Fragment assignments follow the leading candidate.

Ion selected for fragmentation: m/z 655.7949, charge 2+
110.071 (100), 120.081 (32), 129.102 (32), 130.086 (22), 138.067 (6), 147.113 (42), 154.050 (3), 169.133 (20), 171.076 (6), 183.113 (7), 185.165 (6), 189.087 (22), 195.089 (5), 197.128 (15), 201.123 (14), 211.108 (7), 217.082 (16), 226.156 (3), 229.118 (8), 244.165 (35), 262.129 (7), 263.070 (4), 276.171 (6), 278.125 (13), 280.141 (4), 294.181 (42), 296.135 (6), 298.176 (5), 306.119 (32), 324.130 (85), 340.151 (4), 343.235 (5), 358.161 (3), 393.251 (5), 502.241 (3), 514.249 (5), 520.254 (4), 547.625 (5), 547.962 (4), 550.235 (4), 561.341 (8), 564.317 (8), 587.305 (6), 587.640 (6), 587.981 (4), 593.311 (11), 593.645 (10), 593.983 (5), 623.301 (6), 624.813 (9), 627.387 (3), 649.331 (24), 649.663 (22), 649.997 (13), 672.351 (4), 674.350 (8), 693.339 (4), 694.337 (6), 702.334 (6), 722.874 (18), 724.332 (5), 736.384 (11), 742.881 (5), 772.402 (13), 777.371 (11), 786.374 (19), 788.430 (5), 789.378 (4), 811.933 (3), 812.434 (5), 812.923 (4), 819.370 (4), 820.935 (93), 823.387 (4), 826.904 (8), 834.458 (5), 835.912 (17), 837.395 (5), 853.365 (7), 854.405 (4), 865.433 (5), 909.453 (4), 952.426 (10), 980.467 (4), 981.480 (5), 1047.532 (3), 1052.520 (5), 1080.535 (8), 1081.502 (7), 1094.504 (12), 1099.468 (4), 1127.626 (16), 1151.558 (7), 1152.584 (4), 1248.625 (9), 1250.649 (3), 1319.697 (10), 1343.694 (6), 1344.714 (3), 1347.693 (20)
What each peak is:
147.113	y1
244.165	y2
129.102	y1-H2O
189.087	a2
130.086	y1-NH3
217.082	b2
1094.504	y9
736.384	y6
865.433	y7
343.235	y3
980.467	y8
226.156	y2-H2O
Peptide: SENDETEYVPK [90%]
Modifications: none; Intensity explained: 17%; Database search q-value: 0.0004; Protein match: Transferrin receptor protein 1 (Tfrc, Q99376); Species: Rattus norvegicus; Neutral mass: 1309.575 Da; Residues whose order the peaks leave open: S1-E2, T6-Y8

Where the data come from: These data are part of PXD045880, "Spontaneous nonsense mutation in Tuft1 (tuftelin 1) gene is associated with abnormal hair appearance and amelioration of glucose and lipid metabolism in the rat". The sample is from Rattus norvegicus. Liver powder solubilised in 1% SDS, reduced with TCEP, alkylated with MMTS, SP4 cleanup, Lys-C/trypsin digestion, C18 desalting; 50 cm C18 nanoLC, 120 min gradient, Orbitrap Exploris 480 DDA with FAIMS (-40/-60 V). Conditions of this sample: strain: BXH6 recombinant inbred; material: liver; genotype: wild type. The peptides come from proteins digested with trypsin. Measured on Orbitrap Exploris 480 (HCD).